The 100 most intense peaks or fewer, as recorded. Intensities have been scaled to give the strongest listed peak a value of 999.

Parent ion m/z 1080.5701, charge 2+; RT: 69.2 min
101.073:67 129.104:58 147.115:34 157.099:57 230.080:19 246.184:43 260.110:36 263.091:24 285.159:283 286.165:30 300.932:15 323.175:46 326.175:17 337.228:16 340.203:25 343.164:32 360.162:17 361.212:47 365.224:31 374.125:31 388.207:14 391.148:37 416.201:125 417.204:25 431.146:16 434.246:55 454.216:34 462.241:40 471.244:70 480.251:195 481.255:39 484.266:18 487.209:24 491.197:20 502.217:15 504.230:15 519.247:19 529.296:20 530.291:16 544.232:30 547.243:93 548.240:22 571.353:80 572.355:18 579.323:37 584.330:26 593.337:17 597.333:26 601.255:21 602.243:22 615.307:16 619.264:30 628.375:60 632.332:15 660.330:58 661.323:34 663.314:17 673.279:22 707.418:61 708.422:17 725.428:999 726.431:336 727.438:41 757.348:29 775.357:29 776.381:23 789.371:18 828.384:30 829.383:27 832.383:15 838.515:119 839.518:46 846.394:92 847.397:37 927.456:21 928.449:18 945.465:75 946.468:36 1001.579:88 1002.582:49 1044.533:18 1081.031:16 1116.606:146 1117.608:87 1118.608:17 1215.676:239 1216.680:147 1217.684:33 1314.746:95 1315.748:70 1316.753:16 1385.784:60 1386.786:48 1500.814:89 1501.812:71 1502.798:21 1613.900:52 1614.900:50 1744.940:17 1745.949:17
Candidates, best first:
#1 GVQMMLDAVVDYLPGPLDVK	99%
Modifications: none; Molecular formula: C97H158N22O29S2; Calculated monoisotopic mass: 2159.1006 Da; Mass error: +11.6 ppm; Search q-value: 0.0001; Neutral mass: 2159.126 Da; Order not shown by the fragments: G1-V2, P16-L17
Ions assigned: imm(Q) at 101.07; a2 at 129.10; y1 at 147.12; b2 at 157.10; y2 at 246.18; internal QM at 260.11; internal MM at 263.09; b3 at 285.16; b3 iso1 at 286.17; internal PLD at 326.18; internal MLD at 360.16; y3 at 361.21; internal LPGP at 365.22; a4 at 388.21; b4 at 416.20; b4 iso1 at 417.20; internal PGPLD at 480.25; internal PGPLD iso1 at 481.26; a5 at 519.25; b5 at 547.24; y5 at 571.35; y5 iso1 at 572.36; internal PGPLDV at 579.32; y6 at 628.38; a6 at 632.33; b6 at 660.33; y7-H2O at 707.42; y7-H2O iso1 at 708.42; y7 at 725.43; y7 iso1 at 726.43; y7 iso2 at 727.44; b7-H2O at 757.35; b7 at 775.36; b8-H2O at 828.38; b8-H2O iso1 at 829.38; y8 at 838.52; y8 iso1 at 839.52; b8 at 846.39; b8 iso1 at 847.40; b9-H2O at 927.46; b9 at 945.47; b9 iso1 at 946.47; y9 at 1001.58; y9 iso1 at 1002.58; b10 at 1044.53; y10 at 1116.61; y10 iso1 at 1117.61; y10 iso2 at 1118.61; y11 at 1215.68; y11 iso1 at 1216.68; y11 iso2 at 1217.68; y12 at 1314.75; y12 iso1 at 1315.75; y12 iso2 at 1316.75; y13 at 1385.78; y13 iso1 at 1386.79; y14 at 1500.81; y14 iso1 at 1501.81; y15 at 1613.90; y15 iso1 at 1614.90; y16 at 1744.94; y16 iso1 at 1745.95

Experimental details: Conditions of this sample: material: bacterial cells; medium: meat simulation medium; time: exponential growth phase. The proteins were cleaved with trypsin. Peptides were fragmented with HCD and the spectra were recorded on Q Exactive HF-X.